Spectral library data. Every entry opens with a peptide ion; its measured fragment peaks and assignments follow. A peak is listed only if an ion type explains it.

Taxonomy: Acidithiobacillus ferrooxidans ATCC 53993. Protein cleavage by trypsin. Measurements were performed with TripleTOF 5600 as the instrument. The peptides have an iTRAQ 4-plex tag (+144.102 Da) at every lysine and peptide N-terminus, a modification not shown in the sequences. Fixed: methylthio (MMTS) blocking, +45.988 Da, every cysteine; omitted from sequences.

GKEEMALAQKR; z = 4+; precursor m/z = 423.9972
#1 157.1100	32 "y1-18"
#2 288.1901	67 "y3(2+)"
#3 432.2252	58 "b5(2+)"
#4 558.3538	26 "y3-17"
#5 575.3726	39 "y3"
#6 603.3798	73 "b3"
#7 629.3859	31 "y4-17"
#8 704.4200	100 "a4"
#9 732.4119	49 "b4"
#10 759.4952	47 "y5"
#11 830.5487	16 "y6"
#12 845.4315	16 "b5-18"
#13 863.4449	20 "b5"
#14 934.4875	33 "b6"
#15 944.5377	12 "y7-17"
#16 1047.5883	6 "b7"
#17 1219.6660	13 "y9"
Certainty: 0.99

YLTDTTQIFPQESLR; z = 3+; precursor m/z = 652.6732
#1 120.0833	15 "imm(F)"
#2 158.0947	2 "y1-17"
#3 175.1213	8 "y1"
#4 271.1789	3 "y2-17"
#5 280.1766	6 "a1"
#6 288.2014	3 "y2"
#7 308.1738	23 "b1"
#8 345.1385	2 "internal QES"
#9 358.2072	3 "y3-17"
#10 365.1940	6 "y6(2+)"
#11 373.1804	2 "internal FPQ"
#12 375.2311	14 "y3"
#13 393.2592	2 "a2"
#14 421.2511	17 "b2"
#15 486.2631	2 "y4-18"
#16 487.2494	3 "y4-17"
#17 494.3044	3 "a3"
#18 504.2841	26 "y4"
#19 522.2987	14 "b3"
#20 614.3192	2 "y5-18"
#21 615.3076	8 "y5-17"
#22 619.3170	6 "b4-18"
#23 632.3247	18 "y5"
#24 637.3257	55 "b4"
#25 710.3810	1 "a5"
#26 711.3687	3 "y6-18"
#27 712.3529	10 "y6-17"
#28 720.3651	2 "b5-18"
#29 729.3801	100 "y6"
#30 738.3689	18 "b5"
#31 821.4054	20 "b6-18"
#32 839.4221	9 "b6"
#33 858.4449	2 "y7-18"
#34 859.4263	5 "y7-17"
#35 876.4449	43 "y7"
#36 939.4822	3 "a7"
#37 949.4643	11 "b7-18"
#38 967.4683	15 "b7"
#39 971.5377	1 "y8-18"
#40 989.5222	20 "y8"
#41 1080.5485	2 "b8"
#42 1100.5643	3 "y9-17"
#43 1117.5862	5 "y9"
Certainty: 0.99

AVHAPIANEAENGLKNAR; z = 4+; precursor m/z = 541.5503
#1 110.0726	44 "imm(H)"
#2 175.1203	21 "y1"
#3 188.1516	16 "a1"
#4 216.1503	43 "b1"
#5 226.6435	26 "b3(2+)"
#6 287.2199	17 "a2"
#7 315.1299	14 "internal ANE"
#8 315.2157	60 "b2"
#9 360.2010	11 "y3"
#10 424.2795	65 "a3"
#11 452.2732	100 "b3"
#12 523.3011	75 "y8(2+)"
#13 523.3134	11 "b4"
#14 557.3516	9 "internal NGLK"
#15 620.3641	14 "b5"
#16 632.3867	17 "y4"
#17 707.3585	11 "y12-17(2+)"
#18 733.4517	14 "b6"
#19 745.4775	11 "y5"
#20 772.4267	20 "y13(2+)"
#21 802.5052	33 "y6"
#22 916.5427	36 "y7"
#23 1045.5695	22 "y8"
#24 1116.6262	21 "y9"
#25 1227.6516	11 "y10-18"
#26 1245.6904	11 "y10"
#27 1430.7556	11 "y12"
Certainty: 0.99

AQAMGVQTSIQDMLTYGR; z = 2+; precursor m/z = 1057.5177
#1 145.1096	7 "whole tag"
#2 188.1552	6 "a1"
#3 216.1445	14 "b1"
#4 344.2084	34 "b2"
#5 387.2379	16 "a3"
#6 415.2402	75 "b3"
#7 496.2385	11 "y4"
#8 546.2750	21 "b4"
#9 603.2996	44 "b5"
#10 609.3238	7 "y5"
#11 674.3716	11 "a6"
#12 702.3730	20 "b6"
#13 740.3704	67 "y6"
#14 830.4208	22 "b7"
#15 855.3984	11 "y7"
#16 931.4728	8 "b8"
#17 983.4453	22 "y8"
#18 1000.4823	13 "b9-18"
#19 1018.5076	9 "b9"
#20 1048.5095	7 "precursor-18(2+)"
#21 1048.9875	12 "precursor-17(2+)"
#22 1096.5238	19 "y9"
#23 1113.5625	9 "b10-18"
#24 1183.5610	32 "y10"
#25 1284.6138	58 "y11"
#26 1374.6492	11 "b12"
#27 1394.6830	33 "y12-18"
#28 1412.6680	63 "y12"
#29 1511.7435	30 "y13"
#30 1551.7352	4 "y14-17"
#31 1568.7629	100 "y14"
#32 1682.7578	7 "y15-17"
#33 1699.8033	57 "y15"
#34 1770.8171	30 "y16"
Certainty: 0.99